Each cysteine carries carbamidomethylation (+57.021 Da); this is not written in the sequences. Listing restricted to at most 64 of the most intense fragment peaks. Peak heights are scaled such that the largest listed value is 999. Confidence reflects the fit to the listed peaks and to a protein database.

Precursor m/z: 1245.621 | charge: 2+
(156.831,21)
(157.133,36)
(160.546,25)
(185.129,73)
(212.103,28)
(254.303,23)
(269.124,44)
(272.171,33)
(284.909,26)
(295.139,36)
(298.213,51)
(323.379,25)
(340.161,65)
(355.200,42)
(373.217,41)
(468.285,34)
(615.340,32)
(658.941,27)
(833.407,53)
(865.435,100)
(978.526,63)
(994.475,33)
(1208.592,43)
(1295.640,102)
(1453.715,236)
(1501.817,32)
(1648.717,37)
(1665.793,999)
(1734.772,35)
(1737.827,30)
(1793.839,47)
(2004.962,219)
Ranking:
#1 ALLSTPNGAPDGTSTEISYEITPR: near certain
PTMs: none | Chemical formula: C107H172N28O40 | Calculated monoisotopic mass: 2489.2286 Da | Matched intensity: 87% | Bond coverage: 13 of 23 | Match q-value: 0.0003 | From protein: Bromodomain adjacent to zinc finger domain protein 2A (Baz2a, Q91YE5) | Residues: 1603-1626 | Taxon: Mus musculus | Neutral mass: 2489.227 Da
Fragment ions: [(1665.793, "y15"), (1453.715, "y13"), (2004.962, "b20"), (1295.640, "y11"), (865.435, "y7"), (185.129, "b2"), (340.161, "internal-PNGA"), (978.526, "y8"), (833.407, "y15(2+)"), (298.213, "b3"), (1793.839, "y17"), (269.124, "internal-PNG"), (1208.592, "y10"), (373.217, "y3"), (157.133, "a2"), (468.285, "b5-H2O"), (994.475, "y19-NH3(2+)"), (272.171, "y2"), (615.340, "y5"), (212.103, "internal-PN")]

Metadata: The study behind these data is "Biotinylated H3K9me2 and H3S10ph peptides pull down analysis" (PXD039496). Biological source: Mus musculus. Conditions of this sample: strain: EGFP-SSC cell line; material: spermatogonial stem cell lysate; treatment: H3K9me2 peptide bait; time: 48 h differentiation co-culture; extract: biotin-streptavidin peptide pull-down, on-bead digest. Protease for the digest: trypsin. Instrument used: Orbitrap Fusion Lumos. These are deconvoluted peaks, so an ion of higher charge, the precursor included, can appear at its 1+ m/z.